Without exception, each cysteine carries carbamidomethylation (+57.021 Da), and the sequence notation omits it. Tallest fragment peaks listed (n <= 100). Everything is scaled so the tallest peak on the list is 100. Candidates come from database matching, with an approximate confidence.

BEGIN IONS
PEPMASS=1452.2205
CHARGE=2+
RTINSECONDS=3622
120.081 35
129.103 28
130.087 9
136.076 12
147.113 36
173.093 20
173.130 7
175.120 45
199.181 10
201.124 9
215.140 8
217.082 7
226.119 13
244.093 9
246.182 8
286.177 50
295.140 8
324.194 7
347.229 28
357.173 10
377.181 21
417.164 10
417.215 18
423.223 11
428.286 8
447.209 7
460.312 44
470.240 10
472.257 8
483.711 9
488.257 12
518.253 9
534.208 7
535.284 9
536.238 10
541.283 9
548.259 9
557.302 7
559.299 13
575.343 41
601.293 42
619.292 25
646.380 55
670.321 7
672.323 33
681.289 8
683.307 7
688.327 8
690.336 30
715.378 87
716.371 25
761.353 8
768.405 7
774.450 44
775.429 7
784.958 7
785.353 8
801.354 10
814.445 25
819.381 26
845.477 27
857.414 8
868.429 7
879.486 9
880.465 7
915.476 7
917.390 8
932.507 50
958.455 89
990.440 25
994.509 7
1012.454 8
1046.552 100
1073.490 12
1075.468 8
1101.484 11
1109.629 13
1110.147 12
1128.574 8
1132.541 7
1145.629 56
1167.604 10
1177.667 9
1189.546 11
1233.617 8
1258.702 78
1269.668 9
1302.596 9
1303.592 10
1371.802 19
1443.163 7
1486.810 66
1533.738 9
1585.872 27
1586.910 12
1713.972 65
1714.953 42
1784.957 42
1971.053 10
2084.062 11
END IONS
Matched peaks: 129.103: y1-H2O, 130.087: y1-NH3, 147.113: y1, 173.093: b2, 173.130: TV-CO internal, 201.124: TV internal, 215.140: LT internal, 244.093: EN internal, 246.182: y2, 286.177: b3, 347.229: y3, 417.215: b4, 447.209: ALMM internal, 460.312: y4, 548.259: b5, 575.343: y5, 601.293: b6-H2O, 619.292: b6, 646.380: y6, 672.323: b7-H2O, 690.336: b7, 774.450: y7, 801.354: b8-H2O, 819.381: b8, 845.477: y8, 915.476: y9-NH3, 932.507: y9, 990.440: b10, 1046.552: y10, 1101.484: b11-NH3, 1128.574: y11-NH3, 1145.629: y11, 1189.546: b12, 1258.702: y12, 1371.802: y13, 1486.810: y14, 1585.872: y15, 1713.972: y17, 1784.957: y18, 2084.062: y21
Possible identities:
1. TALMMAAENGQAGAVDILVNSAQADLTVK at M+1	60%
2. TALMMAAENGQ(+0.98)AGAVDILVNSAQADLTVK	25%
3. something else	15%
Protein match: Serine/threonine-protein phosphatase 6 regulatory ankyrin repeat subunit B (ANKRD44, Q8N8A2)
Position in protein: 874-902

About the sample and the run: Taxonomy: Homo sapiens. The digestion used trypsin. MS/MS fragmentation: HCD.